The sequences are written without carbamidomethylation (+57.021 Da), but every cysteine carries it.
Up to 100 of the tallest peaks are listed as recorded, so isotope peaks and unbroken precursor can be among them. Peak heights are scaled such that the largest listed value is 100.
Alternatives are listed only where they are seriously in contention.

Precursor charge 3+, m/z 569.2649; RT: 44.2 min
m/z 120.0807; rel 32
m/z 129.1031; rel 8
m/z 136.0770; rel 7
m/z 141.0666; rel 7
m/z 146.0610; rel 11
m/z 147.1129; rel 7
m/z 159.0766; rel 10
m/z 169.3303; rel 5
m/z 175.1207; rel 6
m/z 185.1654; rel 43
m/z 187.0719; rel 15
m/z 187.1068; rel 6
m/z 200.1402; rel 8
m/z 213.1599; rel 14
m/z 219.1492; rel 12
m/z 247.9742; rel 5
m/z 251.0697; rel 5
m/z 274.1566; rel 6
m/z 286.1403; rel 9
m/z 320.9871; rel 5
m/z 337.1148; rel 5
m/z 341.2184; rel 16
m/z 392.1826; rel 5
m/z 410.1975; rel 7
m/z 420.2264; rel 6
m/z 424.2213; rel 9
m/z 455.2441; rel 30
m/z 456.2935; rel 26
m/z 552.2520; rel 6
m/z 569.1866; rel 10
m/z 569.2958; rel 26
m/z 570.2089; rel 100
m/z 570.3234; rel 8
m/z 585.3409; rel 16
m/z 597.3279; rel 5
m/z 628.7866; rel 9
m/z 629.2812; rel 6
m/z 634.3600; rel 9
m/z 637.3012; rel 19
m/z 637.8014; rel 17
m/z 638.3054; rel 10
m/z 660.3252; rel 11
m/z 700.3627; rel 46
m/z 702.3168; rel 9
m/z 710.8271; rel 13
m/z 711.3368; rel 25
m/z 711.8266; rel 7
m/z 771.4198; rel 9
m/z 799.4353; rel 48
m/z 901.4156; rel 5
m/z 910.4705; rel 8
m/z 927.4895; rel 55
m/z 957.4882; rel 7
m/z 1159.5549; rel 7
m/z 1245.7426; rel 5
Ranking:
#1 ADVFNSDGEHITCLK - 99%
Modifications: only the fixed ones; Formula: C72H112N20O26S; Calculated mass: 1704.7777 Da; Mass error: -2.8 ppm; Cleavages seen: 9 of 14; Species: Aspergillus oryzae; Measured neutral mass: 1704.773 Da; Specificity: one end was not made by the enzyme
Marked peaks: {"120.0807": "imm(F)", "129.1031": "y1-H2O", "147.1129": "y1", "159.0766": "a2", "187.0719": "b2", "286.1403": "b3", "420.2264": "y3", "628.7866": "y11-NH3++", "634.3600": "y5", "637.3012": "y11++", "637.8014": "y11++ 13C", "638.3054": "y11++ 13C2", "702.3168": "y12-NH3++", "710.8271": "y12++", "771.4198": "y6", "957.4882": "y8", "1159.5549": "y10"}

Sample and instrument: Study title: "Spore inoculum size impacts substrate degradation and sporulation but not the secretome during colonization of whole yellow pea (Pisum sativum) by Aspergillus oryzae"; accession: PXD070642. The study covers Lathyrus oleraceus and Aspergillus oryzae RIB40. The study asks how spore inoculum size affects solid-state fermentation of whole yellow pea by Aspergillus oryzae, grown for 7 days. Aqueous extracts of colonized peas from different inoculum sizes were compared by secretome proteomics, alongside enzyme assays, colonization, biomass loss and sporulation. Sample conditions: material: aqueous extract of colonized pea; time: 7 days; medium: whole yellow pea (solid-state fermentation). Enzymatic digestion was performed using trypsin. Mass spectrometer: Orbitrap Exploris 480.